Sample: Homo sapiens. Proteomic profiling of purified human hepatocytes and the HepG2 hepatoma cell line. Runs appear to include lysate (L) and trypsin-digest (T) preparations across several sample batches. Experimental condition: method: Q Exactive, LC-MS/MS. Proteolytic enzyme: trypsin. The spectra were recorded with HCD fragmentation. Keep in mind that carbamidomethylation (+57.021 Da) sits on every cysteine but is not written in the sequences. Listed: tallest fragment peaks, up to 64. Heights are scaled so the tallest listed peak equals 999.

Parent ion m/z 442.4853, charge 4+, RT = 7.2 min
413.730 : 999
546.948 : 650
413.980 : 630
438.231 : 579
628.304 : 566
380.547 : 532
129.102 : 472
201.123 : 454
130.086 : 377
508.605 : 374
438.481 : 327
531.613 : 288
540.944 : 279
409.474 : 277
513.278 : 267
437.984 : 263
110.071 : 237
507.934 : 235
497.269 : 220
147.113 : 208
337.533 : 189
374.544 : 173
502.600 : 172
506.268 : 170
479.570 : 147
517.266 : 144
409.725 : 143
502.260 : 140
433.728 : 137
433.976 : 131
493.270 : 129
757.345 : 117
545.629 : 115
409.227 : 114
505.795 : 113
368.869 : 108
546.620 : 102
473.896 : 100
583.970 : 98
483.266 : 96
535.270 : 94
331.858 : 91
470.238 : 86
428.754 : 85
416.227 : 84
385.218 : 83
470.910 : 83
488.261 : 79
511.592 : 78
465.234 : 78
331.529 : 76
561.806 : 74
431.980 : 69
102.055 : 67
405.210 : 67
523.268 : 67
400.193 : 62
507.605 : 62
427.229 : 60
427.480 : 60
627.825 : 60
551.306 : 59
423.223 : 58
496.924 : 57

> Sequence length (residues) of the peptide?
It contains 14 residues.

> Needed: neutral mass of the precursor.
From (m/z − 1.00728) × 4 we get 1765.912 Da.

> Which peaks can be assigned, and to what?
y1+ (147.113), y8++ (505.795), y8+++ (337.533), y9+++ (380.547), y10++ (627.825), y13+++ (551.306), y13++++ (413.730), b3+ (385.218), b4+ (513.278), b5+ (628.304), b6+ (757.345), b11+++ (479.570), b12+++ (517.266), b13+++ (540.944), y1-H2O+ (129.102), y1-NH3+ (130.086), y7-NH3++ (428.754), y9-NH3++ (561.806), a2+ (201.123), precursor-H2O++++ (437.984), precursor-NH3++++ (438.231), internal RQD (400.193), imm. E (102.055), imm. H (110.071), y13++++ M+1 (413.980), precursor-NH3++++ M+1 (438.481)

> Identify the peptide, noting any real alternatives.
DLRQDEHTRRELAK
P(correct): 99%